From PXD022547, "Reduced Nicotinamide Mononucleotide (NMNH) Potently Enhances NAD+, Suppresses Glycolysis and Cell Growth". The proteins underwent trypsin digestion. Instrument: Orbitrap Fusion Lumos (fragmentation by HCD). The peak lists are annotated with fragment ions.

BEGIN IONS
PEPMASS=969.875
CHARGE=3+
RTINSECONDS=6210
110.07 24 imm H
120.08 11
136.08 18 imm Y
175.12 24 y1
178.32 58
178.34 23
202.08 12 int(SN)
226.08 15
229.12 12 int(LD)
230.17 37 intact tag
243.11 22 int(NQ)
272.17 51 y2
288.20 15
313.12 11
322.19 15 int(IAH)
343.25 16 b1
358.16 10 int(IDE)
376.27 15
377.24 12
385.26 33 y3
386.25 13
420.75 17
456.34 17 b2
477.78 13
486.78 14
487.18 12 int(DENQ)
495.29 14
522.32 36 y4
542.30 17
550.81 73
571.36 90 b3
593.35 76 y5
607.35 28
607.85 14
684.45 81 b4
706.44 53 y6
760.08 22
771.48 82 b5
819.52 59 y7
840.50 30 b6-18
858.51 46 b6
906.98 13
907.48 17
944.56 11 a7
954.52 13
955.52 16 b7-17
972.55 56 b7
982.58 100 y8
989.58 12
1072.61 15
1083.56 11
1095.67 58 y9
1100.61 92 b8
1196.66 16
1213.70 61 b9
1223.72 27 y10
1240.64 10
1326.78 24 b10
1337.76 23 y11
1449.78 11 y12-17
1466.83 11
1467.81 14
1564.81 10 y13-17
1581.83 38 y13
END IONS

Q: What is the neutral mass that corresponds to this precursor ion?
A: 2906.603 Da, the result of (m/z minus 1.00728) times 3.

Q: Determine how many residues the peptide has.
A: 23 amino acid residues.

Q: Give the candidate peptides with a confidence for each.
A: (tmt)-LLDLSSNQLIDENQLYLIAHLPR (99%)